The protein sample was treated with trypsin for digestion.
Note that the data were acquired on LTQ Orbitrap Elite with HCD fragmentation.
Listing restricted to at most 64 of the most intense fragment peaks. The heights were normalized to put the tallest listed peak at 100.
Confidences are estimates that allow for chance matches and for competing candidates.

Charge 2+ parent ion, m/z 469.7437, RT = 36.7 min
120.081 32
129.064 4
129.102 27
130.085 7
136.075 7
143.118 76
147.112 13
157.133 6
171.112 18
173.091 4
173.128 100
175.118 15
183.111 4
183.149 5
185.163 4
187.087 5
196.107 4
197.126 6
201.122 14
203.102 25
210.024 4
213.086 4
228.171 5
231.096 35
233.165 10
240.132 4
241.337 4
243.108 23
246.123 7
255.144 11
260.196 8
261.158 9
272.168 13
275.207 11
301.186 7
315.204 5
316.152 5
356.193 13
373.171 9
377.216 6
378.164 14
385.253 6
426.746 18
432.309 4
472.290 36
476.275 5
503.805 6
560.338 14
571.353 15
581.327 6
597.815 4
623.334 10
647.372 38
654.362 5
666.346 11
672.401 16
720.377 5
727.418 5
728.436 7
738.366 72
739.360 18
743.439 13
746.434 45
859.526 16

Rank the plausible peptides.
  SLDFDTLK	0.95

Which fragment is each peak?
y_1 at 147.112, y_2 at 260.196, y_4 at 476.275, y_5 at 623.334, y_6 at 738.366, b_2 at 201.122, b_3 at 316.152, y_1-H2O at 129.102, y_1-NH3 at 130.085, b_2-H2O at 183.111, a_2 at 173.128, F immonium at 120.081

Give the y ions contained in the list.
y1, y2, y4, y5 and y6.

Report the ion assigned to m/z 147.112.
For m/z 147.112, the assignment is y_1: the last residue (K), charge 1+.